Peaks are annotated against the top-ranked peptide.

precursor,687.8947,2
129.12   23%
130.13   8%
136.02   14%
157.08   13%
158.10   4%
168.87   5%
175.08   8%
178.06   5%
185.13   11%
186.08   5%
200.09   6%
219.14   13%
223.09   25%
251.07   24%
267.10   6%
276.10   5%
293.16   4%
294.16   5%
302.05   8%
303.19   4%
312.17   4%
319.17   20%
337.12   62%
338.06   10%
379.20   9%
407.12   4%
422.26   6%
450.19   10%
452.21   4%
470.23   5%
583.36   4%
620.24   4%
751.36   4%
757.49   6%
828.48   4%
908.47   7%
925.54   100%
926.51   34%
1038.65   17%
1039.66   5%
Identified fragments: y1 at 175.08; y7 at 757.49; y7++ at 379.20; y9 at 925.54; y10 at 1038.65; b2 at 200.09; b3 at 337.12; b4 at 450.19; y1-H2O at 157.08; y9-NH3 at 908.47; b3-H2O at 319.17; a4 at 422.26; y9 isotope at 926.51; y10 isotope at 1039.66
Interpretation: AQHLPAPITSALR (99%)
PTMs: none | Monoisotopic mass: 1373.7779 Da | Error: -2.2 ppm | Cleavages seen: 5 of 12 | Precursor neutral mass: 1373.775 Da | Order not shown by the fragments: A1-Q2, P5-A6, P7-L12

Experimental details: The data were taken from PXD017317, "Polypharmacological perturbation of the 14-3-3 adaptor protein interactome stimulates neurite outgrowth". Organism(s): Rattus norvegicus. The sample: material: cortical neuron lysate; time: 7 days in vitro; extract: GST-14-3-3 epsilon pull-down. For digestion, trypsin was used. Instrument of acquisition: Orbitrap Fusion. Fragment masses are of low resolution, good to about 0.5 m/z.